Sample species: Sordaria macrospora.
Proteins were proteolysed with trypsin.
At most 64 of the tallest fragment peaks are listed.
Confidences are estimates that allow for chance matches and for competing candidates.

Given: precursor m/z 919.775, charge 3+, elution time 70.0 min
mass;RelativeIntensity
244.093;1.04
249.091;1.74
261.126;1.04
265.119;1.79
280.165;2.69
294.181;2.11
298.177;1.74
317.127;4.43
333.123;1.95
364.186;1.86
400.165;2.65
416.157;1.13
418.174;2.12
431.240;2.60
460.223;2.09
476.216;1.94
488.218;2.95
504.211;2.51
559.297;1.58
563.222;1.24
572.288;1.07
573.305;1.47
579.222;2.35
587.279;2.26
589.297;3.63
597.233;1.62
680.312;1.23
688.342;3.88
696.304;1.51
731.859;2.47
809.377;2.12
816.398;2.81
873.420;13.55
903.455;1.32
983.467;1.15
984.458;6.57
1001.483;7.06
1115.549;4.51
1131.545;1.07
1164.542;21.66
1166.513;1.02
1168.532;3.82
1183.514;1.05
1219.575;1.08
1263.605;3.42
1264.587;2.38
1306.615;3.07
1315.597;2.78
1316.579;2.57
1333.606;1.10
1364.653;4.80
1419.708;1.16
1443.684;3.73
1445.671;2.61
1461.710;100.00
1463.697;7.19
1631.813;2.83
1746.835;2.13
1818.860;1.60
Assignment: NAM[+15.9949]TYVIMADGIPTVYQGQEQHFK (prob. 80%); NAMTYVIM[+15.9949]ADGIPTVYQGQEQHFK (prob. 15%)
Too few site-determining ions to place the modification firmly.
From protein: alpha-amylase (SMACR_03618, A0A8S9A1M9); Residues: 337-360
Peak annotations, assuming the first:
- y12, 1461.71
- y9, 1164.54
- y7, 873.42
- y8, 1001.48
- y8-NH3, 984.46
- y11, 1364.65
- y5, 688.34
- y12-H2O, 1443.68
- int PTVYQ, 589.30
- y10, 1263.61
- y14, 1631.81
- y6, 816.40
- int PTV-H2O, 280.17
- y3, 431.24
- b5-H2O, 579.22
- y15, 1746.84
- b7, 809.38
- y2, 294.18
- b3, 333.12
- int TYV, 364.19
- int TY, 265.12
- int M[+15.9949]T, 249.09
- int PTV, 298.18
- b5, 597.23
- y4, 559.30
- b6, 696.30
- y8-H2O, 983.47
- b4-H2O, 416.16
- b11, 1183.51
- int ADG, 244.09